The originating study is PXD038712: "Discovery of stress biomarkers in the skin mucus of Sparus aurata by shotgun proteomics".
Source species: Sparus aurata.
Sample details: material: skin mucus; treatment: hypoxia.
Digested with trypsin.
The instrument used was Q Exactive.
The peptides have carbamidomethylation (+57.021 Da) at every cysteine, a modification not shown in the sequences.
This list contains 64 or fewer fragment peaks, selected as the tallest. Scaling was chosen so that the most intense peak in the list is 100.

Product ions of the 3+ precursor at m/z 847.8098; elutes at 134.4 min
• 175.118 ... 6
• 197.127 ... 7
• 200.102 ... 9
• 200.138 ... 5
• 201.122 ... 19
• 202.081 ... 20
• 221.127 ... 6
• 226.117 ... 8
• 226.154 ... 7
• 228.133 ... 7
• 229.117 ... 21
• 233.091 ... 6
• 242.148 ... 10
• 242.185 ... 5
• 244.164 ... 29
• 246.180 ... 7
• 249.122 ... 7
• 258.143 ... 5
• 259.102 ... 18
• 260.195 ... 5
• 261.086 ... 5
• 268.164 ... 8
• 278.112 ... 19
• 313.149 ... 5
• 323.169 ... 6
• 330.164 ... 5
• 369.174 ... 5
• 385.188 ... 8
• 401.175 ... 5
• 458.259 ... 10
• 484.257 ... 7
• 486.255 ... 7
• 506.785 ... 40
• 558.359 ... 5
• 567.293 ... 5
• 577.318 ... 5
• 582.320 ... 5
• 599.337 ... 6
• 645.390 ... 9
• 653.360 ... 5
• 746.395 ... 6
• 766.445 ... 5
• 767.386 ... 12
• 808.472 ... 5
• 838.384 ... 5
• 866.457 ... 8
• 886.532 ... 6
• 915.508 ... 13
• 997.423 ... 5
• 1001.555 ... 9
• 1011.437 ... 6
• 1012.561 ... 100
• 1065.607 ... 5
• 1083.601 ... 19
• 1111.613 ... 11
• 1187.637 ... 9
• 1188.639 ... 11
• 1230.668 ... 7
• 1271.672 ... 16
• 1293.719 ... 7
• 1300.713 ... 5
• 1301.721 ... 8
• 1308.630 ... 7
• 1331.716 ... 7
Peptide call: VETGVLKPGMVVTFAPPQLTTEVK
Match confidence: good
Modified residues: none
Precursor mass error: +6.0 ppm
Intensity explained: 33%
Bond coverage: 11 of 23
Observed mass: 2540.408 Da
Stretches of unproven order: V1-E2, G4-V5, K7-V11, A15-P16, P17-L19, T20-E22, V23-K24
Matched peaks:
b2 229.117
a2 201.122
y10 1083.601
y8 915.508
b11 1111.613
y8^2 458.259
QL internal 242.148
PGMV internal 385.188
PQ internal 226.117
b5 486.255
TF internal 249.122
y12 1331.716
b13-H2O 1293.719
y2 246.180
PGMVV internal 484.257
y11 1230.668
KP internal 226.154
TF-CO internal 221.127
b6 599.337
PPQ internal 323.169
LK internal 242.185
b4-H2O 369.174
b3 330.164
TGV internal 258.143
y5 577.318